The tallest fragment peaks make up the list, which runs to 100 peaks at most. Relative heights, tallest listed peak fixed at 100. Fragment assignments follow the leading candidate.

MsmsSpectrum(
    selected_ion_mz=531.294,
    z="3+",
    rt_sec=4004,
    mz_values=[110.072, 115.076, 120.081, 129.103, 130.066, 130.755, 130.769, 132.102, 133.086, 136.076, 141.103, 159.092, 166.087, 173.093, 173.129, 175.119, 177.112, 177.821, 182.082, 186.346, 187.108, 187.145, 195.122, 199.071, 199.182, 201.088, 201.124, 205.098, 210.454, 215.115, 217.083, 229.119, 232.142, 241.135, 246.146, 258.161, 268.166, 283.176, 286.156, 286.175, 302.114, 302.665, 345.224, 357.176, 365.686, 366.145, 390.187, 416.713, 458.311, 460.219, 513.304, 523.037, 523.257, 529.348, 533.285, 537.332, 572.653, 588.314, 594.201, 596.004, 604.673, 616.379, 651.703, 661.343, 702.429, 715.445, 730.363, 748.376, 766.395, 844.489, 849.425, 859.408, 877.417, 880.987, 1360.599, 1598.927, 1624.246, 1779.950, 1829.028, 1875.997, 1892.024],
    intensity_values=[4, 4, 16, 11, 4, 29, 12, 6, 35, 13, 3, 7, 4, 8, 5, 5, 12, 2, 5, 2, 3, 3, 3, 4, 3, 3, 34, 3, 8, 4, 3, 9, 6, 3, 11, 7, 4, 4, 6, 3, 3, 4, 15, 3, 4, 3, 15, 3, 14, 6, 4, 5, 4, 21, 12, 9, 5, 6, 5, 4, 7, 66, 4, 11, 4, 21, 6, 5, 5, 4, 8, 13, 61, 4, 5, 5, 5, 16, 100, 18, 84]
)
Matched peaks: 120.081 imm F | 175.119 y1 | 215.115 y2-17 | 232.142 y2 | 302.665 b5^2 | 345.224 y3 | 365.686 b7-18^2 | 458.311 y4 | 523.257 b10-18^2 | 529.348 y5 | 533.285 b4 | 616.379 y6 | 661.343 b6 | 715.445 y7 | 730.363 b7-18 | 748.376 b7 | 844.489 y8 | 849.425 a8 | 859.408 b8-18 | 877.417 b8
Interpretation: RFTQAGSEVSALLGR - 0.90
Elemental formula: C68H114N22O22 | Calculated monoisotopic mass: 1590.8478 Da | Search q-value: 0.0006 | Protein: ATP synthase F(1) complex subunit beta, mitochondrial (ATP5F1B, P06576) | Location: 310-324

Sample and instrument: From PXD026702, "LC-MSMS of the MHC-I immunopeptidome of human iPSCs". Taxon: Homo sapiens. Experimental condition: strain: Fibro-iPSC; material: cells; treatment: untreated; extract: MHC class I immunoprecipitation (W6/32). Protease: none. Instrument for these spectra: Q Exactive HF.